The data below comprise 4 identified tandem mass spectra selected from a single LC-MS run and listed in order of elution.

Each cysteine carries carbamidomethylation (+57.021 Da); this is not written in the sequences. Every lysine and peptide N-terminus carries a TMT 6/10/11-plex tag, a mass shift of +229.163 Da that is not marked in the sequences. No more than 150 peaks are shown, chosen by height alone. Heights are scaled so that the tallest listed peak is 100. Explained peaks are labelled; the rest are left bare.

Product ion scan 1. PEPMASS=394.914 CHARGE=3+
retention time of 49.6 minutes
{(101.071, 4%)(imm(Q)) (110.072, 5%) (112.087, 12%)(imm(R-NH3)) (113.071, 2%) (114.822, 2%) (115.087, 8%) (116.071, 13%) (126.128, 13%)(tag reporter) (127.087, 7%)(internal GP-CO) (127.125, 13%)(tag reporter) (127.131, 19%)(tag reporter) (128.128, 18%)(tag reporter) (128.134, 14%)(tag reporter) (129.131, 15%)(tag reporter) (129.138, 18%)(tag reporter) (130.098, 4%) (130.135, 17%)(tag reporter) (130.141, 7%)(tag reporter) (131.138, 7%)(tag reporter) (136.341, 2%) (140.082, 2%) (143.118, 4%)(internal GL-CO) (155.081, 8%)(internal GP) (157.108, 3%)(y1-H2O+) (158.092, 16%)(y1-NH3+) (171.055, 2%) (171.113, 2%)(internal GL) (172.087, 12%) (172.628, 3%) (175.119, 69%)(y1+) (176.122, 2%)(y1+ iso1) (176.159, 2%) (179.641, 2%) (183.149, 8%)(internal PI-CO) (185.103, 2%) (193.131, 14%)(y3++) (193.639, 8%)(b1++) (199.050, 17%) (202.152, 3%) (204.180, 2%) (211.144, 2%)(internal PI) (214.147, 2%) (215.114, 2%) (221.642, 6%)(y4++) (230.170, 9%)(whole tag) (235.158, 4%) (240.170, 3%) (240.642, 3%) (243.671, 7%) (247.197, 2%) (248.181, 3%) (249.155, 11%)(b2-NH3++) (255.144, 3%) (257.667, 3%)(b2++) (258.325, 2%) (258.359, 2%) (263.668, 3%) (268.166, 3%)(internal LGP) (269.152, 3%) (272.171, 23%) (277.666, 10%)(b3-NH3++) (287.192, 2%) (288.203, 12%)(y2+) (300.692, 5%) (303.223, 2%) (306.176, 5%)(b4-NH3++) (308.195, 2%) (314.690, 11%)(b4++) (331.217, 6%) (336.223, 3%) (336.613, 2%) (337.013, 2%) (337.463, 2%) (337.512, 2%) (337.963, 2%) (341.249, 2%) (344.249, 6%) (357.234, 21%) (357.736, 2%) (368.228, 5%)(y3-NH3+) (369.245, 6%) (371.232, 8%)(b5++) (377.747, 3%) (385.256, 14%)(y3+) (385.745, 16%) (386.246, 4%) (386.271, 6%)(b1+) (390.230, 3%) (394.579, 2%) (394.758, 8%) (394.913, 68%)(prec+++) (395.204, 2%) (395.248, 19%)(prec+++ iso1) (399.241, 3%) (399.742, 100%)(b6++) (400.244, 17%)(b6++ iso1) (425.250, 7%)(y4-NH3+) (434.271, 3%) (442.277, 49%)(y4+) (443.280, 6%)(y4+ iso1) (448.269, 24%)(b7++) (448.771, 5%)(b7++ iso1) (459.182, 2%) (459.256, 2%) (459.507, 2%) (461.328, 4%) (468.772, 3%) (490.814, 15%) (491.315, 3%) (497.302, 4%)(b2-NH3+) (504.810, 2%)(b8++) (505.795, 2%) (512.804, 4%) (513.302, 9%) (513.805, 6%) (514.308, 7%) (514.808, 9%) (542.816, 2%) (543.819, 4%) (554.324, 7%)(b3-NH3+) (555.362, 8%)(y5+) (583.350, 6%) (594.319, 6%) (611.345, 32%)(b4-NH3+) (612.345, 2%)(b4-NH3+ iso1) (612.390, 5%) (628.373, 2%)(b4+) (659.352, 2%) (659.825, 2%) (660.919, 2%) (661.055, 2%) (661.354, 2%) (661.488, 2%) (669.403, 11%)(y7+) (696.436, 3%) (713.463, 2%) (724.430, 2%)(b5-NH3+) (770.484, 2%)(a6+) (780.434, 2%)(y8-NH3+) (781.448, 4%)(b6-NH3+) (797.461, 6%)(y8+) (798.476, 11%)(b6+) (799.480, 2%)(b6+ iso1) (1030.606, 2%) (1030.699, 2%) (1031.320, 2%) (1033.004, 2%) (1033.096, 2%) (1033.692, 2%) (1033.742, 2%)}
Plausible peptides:
- RQGGLGPIR [secure]
Modified residues: only the fixed ones
Cleavages seen: 7 of 8

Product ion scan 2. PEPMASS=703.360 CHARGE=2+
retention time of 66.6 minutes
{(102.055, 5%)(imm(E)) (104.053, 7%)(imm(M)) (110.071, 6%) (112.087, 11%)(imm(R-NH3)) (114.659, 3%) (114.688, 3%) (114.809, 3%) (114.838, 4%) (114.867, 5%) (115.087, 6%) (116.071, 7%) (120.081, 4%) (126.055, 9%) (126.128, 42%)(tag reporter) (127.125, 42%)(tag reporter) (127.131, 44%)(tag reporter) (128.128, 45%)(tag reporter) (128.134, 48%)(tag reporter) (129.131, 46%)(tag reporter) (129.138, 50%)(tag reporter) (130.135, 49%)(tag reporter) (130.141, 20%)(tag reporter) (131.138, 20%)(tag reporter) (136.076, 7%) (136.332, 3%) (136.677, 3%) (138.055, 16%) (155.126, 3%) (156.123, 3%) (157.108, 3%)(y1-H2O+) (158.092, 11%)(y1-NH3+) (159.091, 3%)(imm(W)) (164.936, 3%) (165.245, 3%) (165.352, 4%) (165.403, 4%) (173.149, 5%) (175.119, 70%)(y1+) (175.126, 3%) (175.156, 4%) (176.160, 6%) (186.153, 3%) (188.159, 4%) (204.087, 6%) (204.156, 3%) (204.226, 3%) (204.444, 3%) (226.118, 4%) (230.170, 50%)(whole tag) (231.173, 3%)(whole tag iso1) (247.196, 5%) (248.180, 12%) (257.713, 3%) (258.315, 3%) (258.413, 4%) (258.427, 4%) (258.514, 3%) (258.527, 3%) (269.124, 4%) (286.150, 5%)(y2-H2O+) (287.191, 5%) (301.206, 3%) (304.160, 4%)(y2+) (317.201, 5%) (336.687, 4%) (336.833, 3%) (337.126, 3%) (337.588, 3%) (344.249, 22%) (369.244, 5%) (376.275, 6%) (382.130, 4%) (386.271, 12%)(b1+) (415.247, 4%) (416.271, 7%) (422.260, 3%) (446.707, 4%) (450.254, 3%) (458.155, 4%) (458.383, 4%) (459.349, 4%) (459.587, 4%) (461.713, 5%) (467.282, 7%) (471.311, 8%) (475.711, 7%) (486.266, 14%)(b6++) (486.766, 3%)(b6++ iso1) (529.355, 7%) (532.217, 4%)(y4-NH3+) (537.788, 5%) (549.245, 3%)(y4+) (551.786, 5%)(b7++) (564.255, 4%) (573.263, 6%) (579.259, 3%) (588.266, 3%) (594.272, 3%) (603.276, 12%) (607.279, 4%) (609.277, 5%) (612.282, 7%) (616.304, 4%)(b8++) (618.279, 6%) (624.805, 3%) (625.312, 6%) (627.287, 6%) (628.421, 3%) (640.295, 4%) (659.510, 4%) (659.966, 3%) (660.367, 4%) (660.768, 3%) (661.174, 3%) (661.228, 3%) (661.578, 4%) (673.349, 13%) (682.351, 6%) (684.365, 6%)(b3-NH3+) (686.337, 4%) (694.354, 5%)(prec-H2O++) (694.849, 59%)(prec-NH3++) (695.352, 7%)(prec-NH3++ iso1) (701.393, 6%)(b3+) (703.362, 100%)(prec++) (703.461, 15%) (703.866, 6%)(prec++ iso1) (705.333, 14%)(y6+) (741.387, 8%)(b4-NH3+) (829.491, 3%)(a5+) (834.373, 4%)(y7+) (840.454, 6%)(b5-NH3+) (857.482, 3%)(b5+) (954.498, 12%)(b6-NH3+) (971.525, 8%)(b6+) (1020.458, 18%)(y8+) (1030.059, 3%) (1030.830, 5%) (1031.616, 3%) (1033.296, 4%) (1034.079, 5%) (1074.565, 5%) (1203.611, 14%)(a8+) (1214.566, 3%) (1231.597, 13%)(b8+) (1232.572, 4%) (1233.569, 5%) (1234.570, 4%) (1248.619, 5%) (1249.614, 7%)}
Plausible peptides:
- RWEGVNMER [probable]
Modified residues: only the fixed ones
Cleavages seen: 7 of 8

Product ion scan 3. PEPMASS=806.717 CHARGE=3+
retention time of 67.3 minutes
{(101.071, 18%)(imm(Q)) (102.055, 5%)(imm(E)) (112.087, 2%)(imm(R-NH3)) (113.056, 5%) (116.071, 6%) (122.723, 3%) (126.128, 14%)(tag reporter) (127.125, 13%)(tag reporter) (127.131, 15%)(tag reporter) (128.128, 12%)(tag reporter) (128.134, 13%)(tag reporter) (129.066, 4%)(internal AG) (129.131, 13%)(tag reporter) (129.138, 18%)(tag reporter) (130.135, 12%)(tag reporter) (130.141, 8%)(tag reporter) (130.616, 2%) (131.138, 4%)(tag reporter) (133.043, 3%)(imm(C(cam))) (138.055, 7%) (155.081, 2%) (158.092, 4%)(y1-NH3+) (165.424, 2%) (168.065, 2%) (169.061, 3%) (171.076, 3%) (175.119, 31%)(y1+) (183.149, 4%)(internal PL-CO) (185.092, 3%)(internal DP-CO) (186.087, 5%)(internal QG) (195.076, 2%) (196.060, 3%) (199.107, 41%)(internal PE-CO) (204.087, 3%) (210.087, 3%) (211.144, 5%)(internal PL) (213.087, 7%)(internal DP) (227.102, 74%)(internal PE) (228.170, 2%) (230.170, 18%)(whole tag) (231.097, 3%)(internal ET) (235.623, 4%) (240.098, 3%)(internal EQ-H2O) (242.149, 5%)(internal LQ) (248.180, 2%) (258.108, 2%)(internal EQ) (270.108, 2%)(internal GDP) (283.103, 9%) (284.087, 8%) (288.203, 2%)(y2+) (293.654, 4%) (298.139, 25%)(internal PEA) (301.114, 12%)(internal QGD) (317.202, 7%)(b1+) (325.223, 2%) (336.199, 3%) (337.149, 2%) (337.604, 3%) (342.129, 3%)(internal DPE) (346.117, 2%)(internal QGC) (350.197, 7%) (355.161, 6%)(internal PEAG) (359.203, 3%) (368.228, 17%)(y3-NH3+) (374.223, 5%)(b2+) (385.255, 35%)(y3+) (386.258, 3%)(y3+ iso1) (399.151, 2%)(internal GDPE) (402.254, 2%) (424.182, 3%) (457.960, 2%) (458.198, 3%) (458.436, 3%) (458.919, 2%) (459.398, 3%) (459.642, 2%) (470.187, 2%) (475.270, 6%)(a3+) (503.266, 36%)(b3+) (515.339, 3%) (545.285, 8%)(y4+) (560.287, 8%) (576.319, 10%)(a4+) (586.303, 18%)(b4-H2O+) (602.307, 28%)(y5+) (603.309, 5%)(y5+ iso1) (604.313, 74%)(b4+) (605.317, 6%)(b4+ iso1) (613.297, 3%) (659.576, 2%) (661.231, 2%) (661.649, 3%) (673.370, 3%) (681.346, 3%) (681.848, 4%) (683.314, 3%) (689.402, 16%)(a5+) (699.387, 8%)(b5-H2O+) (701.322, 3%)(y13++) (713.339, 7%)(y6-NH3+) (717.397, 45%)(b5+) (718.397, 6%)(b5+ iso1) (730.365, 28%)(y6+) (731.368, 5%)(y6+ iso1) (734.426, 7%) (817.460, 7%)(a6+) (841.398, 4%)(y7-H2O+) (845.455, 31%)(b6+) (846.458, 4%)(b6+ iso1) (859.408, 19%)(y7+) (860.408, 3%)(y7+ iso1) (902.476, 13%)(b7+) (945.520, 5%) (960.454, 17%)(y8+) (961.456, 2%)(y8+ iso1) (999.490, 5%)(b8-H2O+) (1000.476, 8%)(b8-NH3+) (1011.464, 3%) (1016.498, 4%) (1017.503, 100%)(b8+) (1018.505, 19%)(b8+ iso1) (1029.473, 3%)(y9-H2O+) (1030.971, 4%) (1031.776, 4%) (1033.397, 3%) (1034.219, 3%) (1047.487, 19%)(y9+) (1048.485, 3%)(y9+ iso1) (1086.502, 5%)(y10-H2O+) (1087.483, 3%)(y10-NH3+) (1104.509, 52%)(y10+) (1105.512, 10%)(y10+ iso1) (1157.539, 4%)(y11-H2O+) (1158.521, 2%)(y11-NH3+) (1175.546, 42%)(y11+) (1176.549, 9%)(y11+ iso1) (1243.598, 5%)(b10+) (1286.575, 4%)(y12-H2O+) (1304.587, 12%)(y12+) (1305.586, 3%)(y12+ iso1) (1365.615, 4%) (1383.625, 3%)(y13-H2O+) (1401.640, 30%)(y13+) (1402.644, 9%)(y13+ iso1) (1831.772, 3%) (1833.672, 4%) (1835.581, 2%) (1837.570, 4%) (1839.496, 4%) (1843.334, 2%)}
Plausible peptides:
- SGETLQGDPEAGSTEQGCPLR [secure]
Modified residues: only the fixed ones
Cleavages seen: 20 of 20

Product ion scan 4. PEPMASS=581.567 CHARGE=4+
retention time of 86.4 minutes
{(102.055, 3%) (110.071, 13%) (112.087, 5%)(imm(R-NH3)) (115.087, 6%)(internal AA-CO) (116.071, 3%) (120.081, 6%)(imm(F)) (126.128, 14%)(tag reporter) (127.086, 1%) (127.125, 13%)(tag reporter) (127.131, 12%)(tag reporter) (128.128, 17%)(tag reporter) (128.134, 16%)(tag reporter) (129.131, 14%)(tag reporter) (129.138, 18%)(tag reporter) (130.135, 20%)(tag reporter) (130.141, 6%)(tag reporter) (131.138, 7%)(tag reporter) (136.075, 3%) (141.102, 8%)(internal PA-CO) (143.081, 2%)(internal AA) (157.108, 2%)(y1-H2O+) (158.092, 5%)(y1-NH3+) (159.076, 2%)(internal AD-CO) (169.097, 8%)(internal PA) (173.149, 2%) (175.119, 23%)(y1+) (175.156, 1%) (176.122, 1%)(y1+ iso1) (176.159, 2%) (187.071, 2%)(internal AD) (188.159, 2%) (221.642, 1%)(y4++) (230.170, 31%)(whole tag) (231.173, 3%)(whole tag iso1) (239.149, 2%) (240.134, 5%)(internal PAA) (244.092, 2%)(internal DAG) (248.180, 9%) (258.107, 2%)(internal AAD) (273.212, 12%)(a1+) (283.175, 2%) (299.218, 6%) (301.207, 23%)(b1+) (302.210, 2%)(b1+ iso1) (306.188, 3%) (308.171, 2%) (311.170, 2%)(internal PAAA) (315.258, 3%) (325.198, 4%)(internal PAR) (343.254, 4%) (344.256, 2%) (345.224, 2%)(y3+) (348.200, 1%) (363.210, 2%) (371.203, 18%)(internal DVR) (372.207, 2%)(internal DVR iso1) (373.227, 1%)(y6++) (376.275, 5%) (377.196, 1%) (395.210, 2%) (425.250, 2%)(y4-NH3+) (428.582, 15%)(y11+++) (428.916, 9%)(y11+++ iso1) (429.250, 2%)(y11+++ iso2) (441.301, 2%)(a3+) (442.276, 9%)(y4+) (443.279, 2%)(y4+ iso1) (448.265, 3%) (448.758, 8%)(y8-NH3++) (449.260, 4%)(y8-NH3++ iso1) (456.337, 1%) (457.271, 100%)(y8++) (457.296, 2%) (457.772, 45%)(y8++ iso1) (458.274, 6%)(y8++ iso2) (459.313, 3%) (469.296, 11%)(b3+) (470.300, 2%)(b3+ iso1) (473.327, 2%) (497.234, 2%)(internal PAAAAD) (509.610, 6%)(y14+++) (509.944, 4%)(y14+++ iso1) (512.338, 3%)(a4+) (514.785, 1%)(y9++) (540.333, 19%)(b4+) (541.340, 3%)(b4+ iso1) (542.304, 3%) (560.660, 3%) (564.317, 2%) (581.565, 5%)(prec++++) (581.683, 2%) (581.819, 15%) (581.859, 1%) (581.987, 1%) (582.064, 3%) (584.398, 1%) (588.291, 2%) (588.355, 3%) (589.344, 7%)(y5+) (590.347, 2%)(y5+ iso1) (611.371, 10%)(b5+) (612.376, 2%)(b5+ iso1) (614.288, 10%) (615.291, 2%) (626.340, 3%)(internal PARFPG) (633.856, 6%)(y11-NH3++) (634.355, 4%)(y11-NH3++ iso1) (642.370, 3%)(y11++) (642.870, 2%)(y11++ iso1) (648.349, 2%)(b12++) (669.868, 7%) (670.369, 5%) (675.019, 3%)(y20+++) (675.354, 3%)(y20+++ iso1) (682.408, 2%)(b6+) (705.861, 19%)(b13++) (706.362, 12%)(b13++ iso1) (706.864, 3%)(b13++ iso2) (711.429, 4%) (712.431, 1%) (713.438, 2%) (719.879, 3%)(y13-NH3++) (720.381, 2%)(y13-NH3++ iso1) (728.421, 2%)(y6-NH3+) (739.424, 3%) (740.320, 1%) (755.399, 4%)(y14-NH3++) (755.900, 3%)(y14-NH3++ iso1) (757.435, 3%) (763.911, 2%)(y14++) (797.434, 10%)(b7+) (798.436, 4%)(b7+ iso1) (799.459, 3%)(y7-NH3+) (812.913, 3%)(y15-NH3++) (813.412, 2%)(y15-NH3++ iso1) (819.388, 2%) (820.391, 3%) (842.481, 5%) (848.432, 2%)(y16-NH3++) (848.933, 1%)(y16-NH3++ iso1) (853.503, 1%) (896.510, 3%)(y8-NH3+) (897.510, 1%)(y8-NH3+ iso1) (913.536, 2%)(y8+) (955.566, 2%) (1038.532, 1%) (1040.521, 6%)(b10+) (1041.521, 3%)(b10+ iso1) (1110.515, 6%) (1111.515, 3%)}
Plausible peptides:
- APAAAADAGDVRDPARFPGLR [secure]
Modified residues: only the fixed ones
Cleavages seen: 14 of 20

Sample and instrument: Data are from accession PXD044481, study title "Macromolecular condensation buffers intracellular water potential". Source species: Mus musculus. The proteins had been digested by trypsin. Data were collected with HCD fragmentation on Q Exactive.